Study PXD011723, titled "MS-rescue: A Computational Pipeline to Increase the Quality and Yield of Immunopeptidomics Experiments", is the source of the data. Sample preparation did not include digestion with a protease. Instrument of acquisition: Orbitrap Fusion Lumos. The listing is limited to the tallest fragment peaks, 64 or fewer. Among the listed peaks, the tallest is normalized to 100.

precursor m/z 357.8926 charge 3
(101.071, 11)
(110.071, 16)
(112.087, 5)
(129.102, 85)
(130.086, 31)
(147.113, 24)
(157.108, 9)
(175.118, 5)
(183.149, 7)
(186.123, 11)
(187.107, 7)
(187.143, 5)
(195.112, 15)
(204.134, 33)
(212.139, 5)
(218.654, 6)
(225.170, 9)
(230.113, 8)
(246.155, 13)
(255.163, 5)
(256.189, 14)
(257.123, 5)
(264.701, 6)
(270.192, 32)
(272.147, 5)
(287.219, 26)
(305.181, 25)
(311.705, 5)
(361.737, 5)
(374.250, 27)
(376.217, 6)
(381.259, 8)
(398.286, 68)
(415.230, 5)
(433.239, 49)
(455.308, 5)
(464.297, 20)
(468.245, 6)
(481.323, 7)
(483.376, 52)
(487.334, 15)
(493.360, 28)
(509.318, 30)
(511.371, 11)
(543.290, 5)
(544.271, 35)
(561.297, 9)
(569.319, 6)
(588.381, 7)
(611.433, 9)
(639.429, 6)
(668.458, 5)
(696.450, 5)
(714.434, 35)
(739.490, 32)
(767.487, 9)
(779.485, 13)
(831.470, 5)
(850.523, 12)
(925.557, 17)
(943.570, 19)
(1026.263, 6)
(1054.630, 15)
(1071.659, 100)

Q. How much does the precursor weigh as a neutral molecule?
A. 1070.656 Da = 3 × (m/z − 1.00728).

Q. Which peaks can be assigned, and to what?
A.
- 147.113: y1+
- 204.134: y2+
- 305.181: y3+
- 376.217: y4+
- 433.239: y5+
- 561.297: y6+
- 270.192: b2+
- 398.286: b3+
- 511.371: b4+
- 256.189: b4++
- 639.429: b5+
- 696.450: b6+
- 767.487: b7+
- 925.557: b9+
- 129.102: y1-H2O+
- 130.086: y1-NH3+
- 186.123: y2-H2O+
- 187.107: y2-NH3+
- 415.230: y5-H2O+
- 543.290: y6-H2O+
- 544.271: y6-NH3+
- 272.147: y6-H2O++
- 381.259: b3-NH3+
- 493.360: b4-H2O+
- 311.705: b5-NH3++
- 850.523: b8-H2O+
- 483.376: a4+
- 611.433: a5+
- 668.458: a6+
- 739.490: a7+
- 1071.659: prec+
- 230.113: internal GAT
- 257.123: internal QGA
- 101.071: Imm-Q
- 112.087: Imm-R-NH3

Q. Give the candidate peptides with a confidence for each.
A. RIKIQGATGK
Probability correct: 0.99
Probably mixed in: KLDQTIARK, charge 3, m/z 358.22; its peaks: y3+ 374.250, y4+ 487.334, y5+ 588.381, y7+ 831.470